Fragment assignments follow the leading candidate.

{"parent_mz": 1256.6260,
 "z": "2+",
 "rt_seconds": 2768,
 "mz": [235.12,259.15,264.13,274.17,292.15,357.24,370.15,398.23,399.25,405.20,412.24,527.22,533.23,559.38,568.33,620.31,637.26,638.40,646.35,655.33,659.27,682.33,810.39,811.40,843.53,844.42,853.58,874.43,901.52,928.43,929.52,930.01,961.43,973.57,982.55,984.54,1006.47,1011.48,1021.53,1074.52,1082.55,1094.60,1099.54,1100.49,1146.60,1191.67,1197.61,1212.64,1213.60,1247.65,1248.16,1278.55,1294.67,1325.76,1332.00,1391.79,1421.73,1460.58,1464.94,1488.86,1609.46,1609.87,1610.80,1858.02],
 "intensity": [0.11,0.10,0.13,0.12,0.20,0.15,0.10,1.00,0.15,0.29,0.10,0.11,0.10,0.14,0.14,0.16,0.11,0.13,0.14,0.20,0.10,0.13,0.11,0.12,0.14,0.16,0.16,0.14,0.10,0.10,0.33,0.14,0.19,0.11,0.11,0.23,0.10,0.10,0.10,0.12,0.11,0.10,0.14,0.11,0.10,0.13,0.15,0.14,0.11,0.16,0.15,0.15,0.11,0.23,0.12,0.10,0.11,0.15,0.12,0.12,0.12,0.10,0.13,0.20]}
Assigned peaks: y4+ 398.23, y5+ 527.22, y8+ 853.58, y9+ 984.54, y10+ 1099.54, y11+ 1212.64, y12+ 1325.76, y13+ 1488.86, y17++ 929.52, b2+ 292.15, b3+ 405.20, b4+ 568.33, y10-NH3+ 1082.55, b2-H2O+ 274.17, b9-H2O+ 1006.47, a2+ 264.13, a7+ 811.40, b5-H2O+ or y6-H2O+ 637.26, b5-NH3+ or y6-NH3+ 638.40, b5+ or y6+ 655.33, y17+ or b16+ 1858.02, prec-H2O++ 1247.65, y4+ isotope 399.25, y10+ isotope 1100.49, y11+ isotope 1213.60
Candidate peptides:
#1 QYLYSPSGQYILDMVVQEPPGK (95%)
Modified residues: none | Calculated mass: 2511.2356 Da | Cleavages seen: 12 of 21 | From protein: Peptidase (Nmar_0467, A9A177) | Protein's organism: Nitrosopumilus maritimus | Order taken from the database: Q1-Y2, P6-Q9, V15-Q17, P19-K22

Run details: Source organism: Nitrosopumilus maritimus SCM1. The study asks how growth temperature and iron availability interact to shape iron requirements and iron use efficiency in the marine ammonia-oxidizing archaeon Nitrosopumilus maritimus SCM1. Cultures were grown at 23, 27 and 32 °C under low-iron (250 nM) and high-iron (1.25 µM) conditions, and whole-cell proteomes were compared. The sample: strain: SCM1; material: whole cells; medium: trace metal clean medium with 1 mM ammonia. Proteins were subjected to digestion with trypsin. Instrument of acquisition: Orbitrap Fusion. Fragment masses are of low resolution, good to about 0.5 m/z.